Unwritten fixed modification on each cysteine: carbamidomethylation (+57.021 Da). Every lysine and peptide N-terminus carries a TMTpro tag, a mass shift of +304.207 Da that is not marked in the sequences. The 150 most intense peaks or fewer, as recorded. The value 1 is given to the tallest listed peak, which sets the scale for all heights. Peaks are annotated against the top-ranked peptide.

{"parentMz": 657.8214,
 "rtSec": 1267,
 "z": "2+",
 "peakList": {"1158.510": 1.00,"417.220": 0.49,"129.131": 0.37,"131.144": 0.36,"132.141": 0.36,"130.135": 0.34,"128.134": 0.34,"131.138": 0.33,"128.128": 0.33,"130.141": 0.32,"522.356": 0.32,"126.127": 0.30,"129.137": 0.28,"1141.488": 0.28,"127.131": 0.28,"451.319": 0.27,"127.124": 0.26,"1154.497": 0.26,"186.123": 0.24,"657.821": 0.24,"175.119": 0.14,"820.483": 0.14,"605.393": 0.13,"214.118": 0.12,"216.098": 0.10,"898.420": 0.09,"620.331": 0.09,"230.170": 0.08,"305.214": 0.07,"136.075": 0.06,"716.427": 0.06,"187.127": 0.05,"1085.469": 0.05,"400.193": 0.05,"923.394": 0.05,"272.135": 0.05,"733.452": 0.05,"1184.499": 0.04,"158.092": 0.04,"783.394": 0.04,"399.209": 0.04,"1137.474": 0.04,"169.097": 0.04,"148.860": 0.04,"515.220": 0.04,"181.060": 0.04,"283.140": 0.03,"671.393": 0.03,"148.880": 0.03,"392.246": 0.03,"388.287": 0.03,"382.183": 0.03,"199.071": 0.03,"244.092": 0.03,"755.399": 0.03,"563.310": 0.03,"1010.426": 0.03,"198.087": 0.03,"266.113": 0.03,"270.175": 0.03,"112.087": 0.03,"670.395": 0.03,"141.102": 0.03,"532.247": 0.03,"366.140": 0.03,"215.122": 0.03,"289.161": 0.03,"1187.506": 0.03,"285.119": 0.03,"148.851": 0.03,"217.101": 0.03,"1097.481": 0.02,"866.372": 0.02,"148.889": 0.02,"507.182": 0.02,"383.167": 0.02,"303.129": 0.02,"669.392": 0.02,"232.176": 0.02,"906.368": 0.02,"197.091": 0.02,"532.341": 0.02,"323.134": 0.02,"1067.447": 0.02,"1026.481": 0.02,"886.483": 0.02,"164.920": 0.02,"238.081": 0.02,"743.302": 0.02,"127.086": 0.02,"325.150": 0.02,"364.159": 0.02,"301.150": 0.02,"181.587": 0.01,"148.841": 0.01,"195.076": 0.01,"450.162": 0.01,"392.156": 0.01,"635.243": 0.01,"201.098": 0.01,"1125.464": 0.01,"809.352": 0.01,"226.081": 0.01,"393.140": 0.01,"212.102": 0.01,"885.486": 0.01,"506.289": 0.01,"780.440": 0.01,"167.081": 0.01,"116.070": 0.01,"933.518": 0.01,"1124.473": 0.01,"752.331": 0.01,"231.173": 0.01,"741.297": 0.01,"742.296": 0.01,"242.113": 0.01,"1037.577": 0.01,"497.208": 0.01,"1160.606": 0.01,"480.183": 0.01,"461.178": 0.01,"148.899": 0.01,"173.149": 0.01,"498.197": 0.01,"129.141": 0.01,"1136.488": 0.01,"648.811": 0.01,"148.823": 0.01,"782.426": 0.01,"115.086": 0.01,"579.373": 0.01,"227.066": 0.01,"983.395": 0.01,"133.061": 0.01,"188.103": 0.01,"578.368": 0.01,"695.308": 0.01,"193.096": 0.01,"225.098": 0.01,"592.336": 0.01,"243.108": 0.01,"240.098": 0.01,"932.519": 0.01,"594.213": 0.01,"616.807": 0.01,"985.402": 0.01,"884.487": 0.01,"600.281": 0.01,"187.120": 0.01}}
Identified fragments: 112.087: imm. R-NH3 | 126.127: reporter ion | 127.124: reporter ion | 127.131: reporter ion | 128.128: reporter ion | 128.134: reporter ion | 129.131: reporter ion | 129.137: reporter ion | 129.141: reporter ion | 130.135: reporter ion | 130.141: reporter ion | 131.138: reporter ion | 131.144: reporter ion | 132.141: reporter ion | 136.075: imm. Y | 158.092: y1-NH3 | 175.119: y1 | 272.135: y2-NH3 | 289.161: y2 | 305.214: tag ion | 392.246: b1 | 393.140: internal-GGYN[+0.9840] | 399.209: y3-H2O | 400.193: y3-NH3 | 417.220: y3 | 506.289: b3 | 515.220: y4-NH3 | 532.247: y4 | 563.310: b4 | 592.336: a5 | 620.331: b5 | 648.811: precursor-H2O++ | 657.821: precursor++ | 695.308: y5 | 752.331: y6 | 755.399: a6 | 783.394: b6 | 809.352: y7 | 866.372: y8 | 898.420: b7 | 906.368: y9-NH3 | 923.394: y9 | 1026.481: b8
Sequence: SGGGGYN[+0.9840]QNR (high, 99%)
Modified residues: deamidation on N7
Elemental formula: C47[13C]7H84N16[15N]2O20
Explained intensity: 54%
Bonds covered: 9 of 9
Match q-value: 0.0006
Protein: Heterogeneous nuclear ribonucleoprotein U-like protein 1 (Hnrnpul1, Q8VDM6)
Position in protein: 665-674
Taxon: Mus musculus
Measured neutral mass: 1313.628 Da
Stretches of unproven order: none

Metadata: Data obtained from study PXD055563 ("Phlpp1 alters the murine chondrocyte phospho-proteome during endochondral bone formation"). Taxon: Mus musculus. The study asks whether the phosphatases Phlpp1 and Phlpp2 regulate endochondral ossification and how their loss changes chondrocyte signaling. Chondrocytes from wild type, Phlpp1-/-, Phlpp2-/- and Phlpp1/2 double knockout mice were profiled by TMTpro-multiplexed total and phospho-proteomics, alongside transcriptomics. The sample: material: chondrocytes; extract: total protein (unenriched); fraction: 02. The digest was prepared with trypsin. Spectra were acquired on Orbitrap Fusion Lumos.